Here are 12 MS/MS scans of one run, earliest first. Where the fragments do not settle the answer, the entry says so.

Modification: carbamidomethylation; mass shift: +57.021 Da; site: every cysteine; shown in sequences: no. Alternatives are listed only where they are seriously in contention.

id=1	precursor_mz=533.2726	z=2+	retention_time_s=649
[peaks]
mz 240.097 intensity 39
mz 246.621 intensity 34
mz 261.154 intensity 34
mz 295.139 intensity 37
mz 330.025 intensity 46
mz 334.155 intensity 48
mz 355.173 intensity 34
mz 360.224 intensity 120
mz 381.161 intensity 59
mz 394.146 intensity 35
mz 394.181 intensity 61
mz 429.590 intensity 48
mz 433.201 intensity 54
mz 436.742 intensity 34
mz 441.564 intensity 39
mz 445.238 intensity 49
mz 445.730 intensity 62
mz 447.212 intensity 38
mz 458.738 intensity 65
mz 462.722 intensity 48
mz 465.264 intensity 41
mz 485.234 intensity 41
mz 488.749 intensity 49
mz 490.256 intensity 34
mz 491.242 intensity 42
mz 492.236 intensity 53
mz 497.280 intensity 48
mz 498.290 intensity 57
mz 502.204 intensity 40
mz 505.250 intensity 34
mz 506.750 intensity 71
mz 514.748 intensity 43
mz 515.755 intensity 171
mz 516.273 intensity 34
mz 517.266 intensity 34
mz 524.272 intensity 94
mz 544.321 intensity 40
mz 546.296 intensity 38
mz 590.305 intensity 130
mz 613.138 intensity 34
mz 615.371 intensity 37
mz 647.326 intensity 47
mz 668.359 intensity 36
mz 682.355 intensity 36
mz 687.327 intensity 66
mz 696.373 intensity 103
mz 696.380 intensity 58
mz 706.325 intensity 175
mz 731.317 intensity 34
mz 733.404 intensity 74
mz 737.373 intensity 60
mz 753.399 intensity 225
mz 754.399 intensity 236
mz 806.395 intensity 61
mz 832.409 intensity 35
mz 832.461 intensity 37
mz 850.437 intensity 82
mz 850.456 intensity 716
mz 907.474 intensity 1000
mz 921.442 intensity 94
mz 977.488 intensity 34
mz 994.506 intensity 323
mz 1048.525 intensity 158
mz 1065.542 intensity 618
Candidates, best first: none found

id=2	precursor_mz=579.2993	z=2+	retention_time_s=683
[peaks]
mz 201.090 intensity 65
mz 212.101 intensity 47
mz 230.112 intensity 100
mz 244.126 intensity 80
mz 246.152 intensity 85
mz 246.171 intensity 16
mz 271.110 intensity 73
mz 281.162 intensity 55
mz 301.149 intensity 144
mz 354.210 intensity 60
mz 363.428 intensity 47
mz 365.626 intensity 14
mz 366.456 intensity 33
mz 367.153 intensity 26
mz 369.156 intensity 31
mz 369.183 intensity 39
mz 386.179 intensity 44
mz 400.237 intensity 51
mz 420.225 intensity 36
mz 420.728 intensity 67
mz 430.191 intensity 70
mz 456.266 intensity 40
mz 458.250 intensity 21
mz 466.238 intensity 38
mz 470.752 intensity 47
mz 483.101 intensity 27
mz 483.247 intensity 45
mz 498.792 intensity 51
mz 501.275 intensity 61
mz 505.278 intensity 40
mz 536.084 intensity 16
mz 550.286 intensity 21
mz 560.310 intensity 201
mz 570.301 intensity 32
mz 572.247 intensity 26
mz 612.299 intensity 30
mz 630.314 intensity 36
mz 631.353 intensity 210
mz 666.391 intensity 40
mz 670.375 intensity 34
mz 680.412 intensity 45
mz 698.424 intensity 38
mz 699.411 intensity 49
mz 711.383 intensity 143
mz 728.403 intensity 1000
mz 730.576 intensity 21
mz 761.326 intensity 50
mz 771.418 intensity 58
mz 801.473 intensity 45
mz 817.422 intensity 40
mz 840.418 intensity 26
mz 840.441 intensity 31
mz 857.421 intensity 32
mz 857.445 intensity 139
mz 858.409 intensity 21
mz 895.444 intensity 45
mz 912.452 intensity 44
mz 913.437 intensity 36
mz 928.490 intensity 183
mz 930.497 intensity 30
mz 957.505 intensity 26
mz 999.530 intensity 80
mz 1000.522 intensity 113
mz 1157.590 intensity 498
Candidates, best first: none found

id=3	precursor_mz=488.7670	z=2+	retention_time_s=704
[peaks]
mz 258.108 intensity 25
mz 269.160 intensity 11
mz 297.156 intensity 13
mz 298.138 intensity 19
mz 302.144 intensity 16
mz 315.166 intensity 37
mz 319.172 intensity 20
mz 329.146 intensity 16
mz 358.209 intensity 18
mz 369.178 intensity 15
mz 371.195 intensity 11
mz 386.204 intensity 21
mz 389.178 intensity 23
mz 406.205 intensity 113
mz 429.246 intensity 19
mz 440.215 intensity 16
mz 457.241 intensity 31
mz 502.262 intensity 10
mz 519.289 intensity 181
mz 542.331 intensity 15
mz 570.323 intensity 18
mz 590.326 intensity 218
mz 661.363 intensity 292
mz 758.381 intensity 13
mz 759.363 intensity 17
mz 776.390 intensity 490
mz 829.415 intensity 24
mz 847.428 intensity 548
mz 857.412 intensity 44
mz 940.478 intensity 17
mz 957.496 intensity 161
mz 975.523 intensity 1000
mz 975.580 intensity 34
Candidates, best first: unknown
Seems to contain ions of: KADAALSSGR (2+, m/z 488.27): b3 315.17, y3 319.17, b4 386.20, y4 406.21, b5 457.24, y5 519.29, b6 570.32, y6 590.33, y7 661.36, y8 776.39, y9 847.43

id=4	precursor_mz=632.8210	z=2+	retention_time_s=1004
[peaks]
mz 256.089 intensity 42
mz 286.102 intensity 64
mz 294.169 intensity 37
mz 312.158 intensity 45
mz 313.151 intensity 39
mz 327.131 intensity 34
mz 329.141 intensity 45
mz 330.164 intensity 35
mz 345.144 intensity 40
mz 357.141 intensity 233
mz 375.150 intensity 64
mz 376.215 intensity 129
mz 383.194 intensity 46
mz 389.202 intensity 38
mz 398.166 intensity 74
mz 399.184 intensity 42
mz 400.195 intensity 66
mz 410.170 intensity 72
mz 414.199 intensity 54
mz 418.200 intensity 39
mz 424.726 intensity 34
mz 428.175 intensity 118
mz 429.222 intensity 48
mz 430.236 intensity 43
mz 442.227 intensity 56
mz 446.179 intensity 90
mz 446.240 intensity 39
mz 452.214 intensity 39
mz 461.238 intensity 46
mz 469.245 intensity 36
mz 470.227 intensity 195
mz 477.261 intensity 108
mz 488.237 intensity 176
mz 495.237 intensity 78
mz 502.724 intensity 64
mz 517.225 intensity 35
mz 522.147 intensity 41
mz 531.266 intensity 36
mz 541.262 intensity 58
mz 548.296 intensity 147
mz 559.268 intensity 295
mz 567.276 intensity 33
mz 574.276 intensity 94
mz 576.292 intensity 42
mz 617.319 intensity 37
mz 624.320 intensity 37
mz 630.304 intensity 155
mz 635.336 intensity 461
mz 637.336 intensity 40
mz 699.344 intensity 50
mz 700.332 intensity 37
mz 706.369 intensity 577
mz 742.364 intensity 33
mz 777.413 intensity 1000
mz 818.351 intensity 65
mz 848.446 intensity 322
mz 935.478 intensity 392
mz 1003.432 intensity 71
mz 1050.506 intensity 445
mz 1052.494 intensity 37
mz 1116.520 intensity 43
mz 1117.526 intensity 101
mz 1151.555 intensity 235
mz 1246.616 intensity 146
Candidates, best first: no reliable match

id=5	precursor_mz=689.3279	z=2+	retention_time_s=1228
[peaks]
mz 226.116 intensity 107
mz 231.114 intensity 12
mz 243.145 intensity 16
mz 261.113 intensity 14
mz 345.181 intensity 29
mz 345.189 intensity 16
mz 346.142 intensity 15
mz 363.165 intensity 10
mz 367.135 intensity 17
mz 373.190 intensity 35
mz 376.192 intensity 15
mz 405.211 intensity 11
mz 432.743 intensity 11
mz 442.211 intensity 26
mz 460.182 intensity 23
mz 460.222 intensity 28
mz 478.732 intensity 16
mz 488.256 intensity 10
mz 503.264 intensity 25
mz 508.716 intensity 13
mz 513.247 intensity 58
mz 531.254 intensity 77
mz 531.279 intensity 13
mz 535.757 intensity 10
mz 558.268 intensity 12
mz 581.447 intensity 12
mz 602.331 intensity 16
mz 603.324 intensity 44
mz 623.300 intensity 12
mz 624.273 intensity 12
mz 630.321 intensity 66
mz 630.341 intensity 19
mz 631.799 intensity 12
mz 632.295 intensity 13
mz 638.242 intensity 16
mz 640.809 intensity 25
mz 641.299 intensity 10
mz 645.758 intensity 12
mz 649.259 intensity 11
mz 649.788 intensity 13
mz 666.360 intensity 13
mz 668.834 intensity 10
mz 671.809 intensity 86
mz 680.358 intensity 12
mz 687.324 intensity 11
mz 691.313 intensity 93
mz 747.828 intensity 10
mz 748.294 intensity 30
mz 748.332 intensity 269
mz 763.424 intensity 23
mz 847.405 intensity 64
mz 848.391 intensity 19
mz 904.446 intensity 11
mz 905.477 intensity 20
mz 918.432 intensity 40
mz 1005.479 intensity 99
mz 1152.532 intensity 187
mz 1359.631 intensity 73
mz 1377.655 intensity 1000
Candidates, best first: no reliable match

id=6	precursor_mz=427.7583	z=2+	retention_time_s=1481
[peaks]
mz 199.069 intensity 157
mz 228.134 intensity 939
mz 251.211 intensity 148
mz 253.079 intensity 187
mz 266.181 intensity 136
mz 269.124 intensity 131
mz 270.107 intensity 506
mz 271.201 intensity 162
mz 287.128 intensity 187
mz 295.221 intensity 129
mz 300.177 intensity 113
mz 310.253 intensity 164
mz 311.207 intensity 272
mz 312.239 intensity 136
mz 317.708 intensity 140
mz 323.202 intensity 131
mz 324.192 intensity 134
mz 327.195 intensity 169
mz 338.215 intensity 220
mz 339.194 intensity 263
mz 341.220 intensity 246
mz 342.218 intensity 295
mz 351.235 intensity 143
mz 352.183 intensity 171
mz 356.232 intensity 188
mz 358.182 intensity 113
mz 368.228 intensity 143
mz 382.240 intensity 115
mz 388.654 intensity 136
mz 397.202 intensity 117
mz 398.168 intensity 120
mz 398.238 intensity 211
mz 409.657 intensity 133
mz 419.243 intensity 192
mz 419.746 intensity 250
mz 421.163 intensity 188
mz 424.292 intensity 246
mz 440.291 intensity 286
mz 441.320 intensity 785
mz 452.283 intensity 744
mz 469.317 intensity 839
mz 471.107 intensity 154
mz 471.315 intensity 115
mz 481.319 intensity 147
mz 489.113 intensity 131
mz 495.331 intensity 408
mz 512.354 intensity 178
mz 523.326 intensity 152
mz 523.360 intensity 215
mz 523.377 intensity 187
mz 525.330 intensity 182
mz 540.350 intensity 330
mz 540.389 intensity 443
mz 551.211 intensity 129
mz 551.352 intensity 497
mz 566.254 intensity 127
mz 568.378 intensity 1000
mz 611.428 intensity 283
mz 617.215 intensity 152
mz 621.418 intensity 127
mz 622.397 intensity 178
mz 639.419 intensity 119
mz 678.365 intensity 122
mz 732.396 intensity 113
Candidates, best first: no peptide assigned

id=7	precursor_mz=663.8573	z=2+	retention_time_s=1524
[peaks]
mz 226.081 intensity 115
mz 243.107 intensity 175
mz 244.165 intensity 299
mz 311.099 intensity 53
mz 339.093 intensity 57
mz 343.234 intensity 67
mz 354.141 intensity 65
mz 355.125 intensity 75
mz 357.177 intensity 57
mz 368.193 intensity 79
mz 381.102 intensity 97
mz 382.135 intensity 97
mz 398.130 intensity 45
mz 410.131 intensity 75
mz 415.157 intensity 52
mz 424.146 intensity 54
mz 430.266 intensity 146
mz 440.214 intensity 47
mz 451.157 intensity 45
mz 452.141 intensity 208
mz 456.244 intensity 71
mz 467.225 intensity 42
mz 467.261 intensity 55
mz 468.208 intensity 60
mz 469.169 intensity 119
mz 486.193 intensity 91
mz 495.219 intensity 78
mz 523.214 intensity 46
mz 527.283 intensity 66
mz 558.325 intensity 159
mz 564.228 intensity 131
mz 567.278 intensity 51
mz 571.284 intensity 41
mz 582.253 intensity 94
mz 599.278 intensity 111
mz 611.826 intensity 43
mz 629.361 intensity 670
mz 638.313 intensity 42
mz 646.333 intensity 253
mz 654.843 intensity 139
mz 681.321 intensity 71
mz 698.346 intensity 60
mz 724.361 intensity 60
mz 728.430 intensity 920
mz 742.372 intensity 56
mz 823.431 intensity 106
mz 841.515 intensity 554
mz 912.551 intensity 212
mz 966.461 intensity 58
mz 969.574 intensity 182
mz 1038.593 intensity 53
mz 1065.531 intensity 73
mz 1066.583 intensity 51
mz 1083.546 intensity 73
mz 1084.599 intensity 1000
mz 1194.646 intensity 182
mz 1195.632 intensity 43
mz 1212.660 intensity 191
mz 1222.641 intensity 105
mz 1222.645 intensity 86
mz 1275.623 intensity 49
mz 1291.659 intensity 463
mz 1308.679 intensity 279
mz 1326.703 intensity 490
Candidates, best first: not identified

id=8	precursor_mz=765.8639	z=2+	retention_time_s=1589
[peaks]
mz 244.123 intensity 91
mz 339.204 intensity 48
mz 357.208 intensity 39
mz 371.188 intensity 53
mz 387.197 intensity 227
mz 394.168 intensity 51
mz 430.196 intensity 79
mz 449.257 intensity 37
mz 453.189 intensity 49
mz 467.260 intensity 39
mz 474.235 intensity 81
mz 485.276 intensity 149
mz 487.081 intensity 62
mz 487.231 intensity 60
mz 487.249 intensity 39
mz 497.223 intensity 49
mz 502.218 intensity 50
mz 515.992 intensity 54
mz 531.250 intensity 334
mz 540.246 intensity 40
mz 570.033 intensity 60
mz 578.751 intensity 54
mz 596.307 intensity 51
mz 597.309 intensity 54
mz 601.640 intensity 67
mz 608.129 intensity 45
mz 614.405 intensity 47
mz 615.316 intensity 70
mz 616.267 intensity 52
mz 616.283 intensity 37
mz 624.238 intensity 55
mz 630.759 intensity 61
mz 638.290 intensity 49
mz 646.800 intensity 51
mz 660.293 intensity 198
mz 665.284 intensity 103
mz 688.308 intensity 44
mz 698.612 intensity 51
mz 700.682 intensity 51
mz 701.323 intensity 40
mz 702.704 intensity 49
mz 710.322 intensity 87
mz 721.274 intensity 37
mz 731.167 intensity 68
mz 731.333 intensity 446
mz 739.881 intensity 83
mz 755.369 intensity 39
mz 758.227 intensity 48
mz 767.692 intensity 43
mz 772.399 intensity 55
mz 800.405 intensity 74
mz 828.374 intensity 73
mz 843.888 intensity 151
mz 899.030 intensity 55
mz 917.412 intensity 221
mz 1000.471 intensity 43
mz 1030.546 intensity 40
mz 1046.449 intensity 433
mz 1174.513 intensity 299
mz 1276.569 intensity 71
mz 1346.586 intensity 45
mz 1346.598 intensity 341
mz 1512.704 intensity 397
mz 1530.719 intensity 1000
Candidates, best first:
- KAEDWALEGGANNR [35%]
Assignments:
mz,ion
474.24,y4
701.32,b6
1000.47,b9

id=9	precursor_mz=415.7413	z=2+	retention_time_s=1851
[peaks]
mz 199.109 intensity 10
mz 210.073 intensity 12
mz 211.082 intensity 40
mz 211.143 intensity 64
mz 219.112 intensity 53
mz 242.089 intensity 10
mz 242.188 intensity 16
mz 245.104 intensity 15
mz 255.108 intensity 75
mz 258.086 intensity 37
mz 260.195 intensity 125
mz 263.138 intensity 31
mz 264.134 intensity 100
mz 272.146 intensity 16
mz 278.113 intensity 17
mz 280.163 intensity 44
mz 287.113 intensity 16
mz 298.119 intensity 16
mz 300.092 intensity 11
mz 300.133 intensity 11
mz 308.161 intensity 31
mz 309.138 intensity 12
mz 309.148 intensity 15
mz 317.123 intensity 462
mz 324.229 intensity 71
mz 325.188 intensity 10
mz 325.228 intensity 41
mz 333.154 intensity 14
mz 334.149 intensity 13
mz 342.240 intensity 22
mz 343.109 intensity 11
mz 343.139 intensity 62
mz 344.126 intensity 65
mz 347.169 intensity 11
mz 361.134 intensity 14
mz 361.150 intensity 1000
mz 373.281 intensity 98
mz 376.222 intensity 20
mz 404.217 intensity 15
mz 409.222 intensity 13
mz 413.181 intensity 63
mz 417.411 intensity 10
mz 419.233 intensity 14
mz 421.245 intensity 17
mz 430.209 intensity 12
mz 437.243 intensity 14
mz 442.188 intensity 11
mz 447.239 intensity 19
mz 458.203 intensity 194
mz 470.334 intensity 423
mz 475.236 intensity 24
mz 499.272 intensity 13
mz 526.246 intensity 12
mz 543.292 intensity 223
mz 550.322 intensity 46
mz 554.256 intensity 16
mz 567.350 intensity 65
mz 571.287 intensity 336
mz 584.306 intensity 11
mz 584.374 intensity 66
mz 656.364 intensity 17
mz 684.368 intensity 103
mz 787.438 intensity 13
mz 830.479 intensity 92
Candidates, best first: no reliable match

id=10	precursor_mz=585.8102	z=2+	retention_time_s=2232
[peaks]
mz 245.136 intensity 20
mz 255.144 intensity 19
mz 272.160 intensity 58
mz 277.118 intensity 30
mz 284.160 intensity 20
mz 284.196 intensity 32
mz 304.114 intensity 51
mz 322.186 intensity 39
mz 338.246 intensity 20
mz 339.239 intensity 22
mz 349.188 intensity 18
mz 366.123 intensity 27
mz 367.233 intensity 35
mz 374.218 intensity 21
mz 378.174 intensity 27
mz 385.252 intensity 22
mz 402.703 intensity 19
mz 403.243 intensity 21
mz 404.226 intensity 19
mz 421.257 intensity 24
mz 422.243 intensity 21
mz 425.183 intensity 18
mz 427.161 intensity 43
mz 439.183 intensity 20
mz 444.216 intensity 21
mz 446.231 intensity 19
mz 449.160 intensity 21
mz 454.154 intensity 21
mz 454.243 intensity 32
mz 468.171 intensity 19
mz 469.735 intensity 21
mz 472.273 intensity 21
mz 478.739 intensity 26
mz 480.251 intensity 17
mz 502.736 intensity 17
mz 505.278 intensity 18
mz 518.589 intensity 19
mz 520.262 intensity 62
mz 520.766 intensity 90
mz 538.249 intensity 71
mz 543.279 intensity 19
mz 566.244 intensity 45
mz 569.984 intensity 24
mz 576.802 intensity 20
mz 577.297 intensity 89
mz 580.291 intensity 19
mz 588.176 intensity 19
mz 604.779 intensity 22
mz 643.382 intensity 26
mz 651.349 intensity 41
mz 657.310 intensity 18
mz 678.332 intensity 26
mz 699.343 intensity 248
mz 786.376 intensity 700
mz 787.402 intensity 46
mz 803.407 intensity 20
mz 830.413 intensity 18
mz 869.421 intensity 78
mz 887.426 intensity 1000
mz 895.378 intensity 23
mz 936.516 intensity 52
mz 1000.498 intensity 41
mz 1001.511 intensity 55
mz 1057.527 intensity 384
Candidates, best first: not identified

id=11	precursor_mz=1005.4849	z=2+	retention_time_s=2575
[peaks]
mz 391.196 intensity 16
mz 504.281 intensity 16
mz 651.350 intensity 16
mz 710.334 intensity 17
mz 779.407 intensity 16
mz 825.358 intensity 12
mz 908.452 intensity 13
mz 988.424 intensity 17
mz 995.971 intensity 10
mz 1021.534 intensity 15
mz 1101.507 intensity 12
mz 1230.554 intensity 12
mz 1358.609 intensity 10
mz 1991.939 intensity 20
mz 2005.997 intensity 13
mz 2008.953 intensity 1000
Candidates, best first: no confident match
Seems to contain ions of: FKDIFQEIYDAEYAEK (2+, m/z 1004.98): b3 391.20, b4 504.28, b5 651.35, y6 710.33, b6 779.41, y7 825.36, b7 908.45, y8 988.42, b8 1021.53, y9 1101.51, y10 1230.55, y11 1358.61

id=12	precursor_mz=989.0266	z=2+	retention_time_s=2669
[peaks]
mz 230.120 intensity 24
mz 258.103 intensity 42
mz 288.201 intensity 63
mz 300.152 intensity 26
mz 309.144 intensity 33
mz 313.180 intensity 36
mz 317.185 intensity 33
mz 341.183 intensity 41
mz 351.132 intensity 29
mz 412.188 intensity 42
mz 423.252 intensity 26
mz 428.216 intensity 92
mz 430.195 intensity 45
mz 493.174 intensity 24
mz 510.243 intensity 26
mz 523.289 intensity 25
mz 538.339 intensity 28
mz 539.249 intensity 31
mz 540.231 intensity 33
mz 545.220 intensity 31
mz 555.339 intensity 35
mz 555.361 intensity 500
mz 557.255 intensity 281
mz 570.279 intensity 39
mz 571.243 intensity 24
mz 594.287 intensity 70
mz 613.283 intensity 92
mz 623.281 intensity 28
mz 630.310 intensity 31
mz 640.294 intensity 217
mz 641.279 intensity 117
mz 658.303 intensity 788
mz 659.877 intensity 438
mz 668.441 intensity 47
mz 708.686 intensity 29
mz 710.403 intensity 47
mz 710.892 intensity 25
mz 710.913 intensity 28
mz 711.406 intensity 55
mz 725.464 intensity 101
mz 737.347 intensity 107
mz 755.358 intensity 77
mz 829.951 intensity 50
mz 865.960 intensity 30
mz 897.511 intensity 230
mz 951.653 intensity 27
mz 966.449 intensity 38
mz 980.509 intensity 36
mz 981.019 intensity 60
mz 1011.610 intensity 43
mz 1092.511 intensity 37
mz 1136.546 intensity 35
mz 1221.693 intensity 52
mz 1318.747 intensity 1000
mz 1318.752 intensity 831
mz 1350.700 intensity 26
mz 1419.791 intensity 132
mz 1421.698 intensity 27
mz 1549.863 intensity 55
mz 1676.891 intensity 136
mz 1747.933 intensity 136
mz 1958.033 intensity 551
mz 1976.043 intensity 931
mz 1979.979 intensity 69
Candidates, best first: unidentified
Seems to contain ions of: DLAQETPPNLGDGLPGLLR (2+, m/z 988.52): y2 288.20, b4 428.22, y5 555.36, b5 557.26, b6 658.30, y6 668.44, y7 725.46, b7 755.36, y9 897.51, b9 966.45, y12 1221.69, y13 1318.75, y14 1419.79, b14 1421.70, y16 1676.89, y17 1747.93

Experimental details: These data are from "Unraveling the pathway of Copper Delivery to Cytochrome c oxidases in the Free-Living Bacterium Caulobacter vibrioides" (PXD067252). The sample is from Caulobacter vibrioides NA1000. Digestion protease: trypsin. Analysis was carried out on timsTOF Pro.